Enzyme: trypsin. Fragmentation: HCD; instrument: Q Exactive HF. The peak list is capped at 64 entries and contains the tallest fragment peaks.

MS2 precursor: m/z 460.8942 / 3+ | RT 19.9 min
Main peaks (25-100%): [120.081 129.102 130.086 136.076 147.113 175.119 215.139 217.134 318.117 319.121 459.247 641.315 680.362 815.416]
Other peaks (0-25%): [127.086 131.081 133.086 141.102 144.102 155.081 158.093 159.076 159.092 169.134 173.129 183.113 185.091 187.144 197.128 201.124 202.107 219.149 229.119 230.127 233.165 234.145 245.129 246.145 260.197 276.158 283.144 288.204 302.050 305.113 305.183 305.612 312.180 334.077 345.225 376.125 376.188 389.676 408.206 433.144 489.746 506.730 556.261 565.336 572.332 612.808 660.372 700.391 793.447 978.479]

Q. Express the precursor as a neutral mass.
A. Computed: 1379.661 Da. Method: (m/z − 1.00728) × 3.

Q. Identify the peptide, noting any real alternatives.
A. TGPFYDGAIFHR
Confidence: very strong, 99%
Competing matches: n/a

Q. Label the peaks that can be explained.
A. 120.081 (immonium F) | 175.119 (y1) | 459.247 (y3) | 136.076 (immonium Y) | 815.416 (y7) | 700.391 (y6) | 312.180 (y2) | 572.332 (y4) | 978.479 (y8) | 408.206 (y10+++) | 159.076 (b2) | 158.093 (y1-NH3) | 230.127 (y3++) | 131.081 (a2) | 489.746 (y8++)